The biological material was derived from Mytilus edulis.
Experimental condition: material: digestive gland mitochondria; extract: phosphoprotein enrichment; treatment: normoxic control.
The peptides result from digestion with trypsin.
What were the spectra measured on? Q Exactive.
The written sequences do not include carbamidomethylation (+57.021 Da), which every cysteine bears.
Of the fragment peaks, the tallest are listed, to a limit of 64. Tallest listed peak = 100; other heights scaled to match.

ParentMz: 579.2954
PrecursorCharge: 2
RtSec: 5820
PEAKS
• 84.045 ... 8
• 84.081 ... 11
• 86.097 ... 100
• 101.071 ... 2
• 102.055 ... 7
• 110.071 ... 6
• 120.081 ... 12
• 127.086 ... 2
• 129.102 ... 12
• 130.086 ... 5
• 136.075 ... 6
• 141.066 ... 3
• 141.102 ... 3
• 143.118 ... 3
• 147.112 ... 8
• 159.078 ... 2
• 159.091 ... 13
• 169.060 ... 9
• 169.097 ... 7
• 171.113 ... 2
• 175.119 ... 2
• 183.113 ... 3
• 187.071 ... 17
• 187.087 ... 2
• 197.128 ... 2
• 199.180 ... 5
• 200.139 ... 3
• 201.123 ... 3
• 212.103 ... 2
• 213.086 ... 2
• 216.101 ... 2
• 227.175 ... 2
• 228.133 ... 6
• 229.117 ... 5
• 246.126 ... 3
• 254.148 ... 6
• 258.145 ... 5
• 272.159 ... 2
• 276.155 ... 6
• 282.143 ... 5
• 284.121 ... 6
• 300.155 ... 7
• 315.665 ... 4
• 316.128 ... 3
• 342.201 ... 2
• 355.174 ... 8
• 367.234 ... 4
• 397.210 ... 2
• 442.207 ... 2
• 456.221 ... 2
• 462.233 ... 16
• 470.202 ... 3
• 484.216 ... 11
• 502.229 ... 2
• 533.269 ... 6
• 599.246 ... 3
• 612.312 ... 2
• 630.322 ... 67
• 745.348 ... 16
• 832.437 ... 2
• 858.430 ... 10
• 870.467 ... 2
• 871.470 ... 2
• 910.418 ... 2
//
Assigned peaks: y1 = 147.112, y2 = 276.155, y3 = 462.233, y4 = 533.269, y5 = 630.322, y5++ = 315.665, y6 = 745.348, y7 = 858.430, b2 = 187.071, b3 = 300.155, y1-H2O = 129.102, y1-NH3 = 130.086, y2-H2O = 258.145, y5-H2O = 612.312, b2-H2O = 169.060, b3-H2O = 282.143, a1 = 102.055, a2 = 159.078, a3 = 272.159, int PA-CO = 141.102, int GL-CO = 143.118, int PA = 169.097, int GL = 171.113, int LL-CO = 199.180, int LD-CO = 201.123, int DP = 213.086, int LL = 227.175, int LD = 229.117, int DPA = 284.121, int WE = 316.128, int LLD = 342.201, int PAW = 355.174, int LDPA = 397.210, int DPAW = 470.202, int PAWE = 484.216, imm E-H2O = 84.045, imm K-NH3 = 84.081, imm L/I = 86.097, imm W = 159.091
Candidate: EGLLDPAWEK
Confidence: 99%
Could also be: -
Modifications: none | Elemental formula: C53H80N12O17 | Calculated monoisotopic mass: 1156.5764 Da | Bond coverage: 8 of 9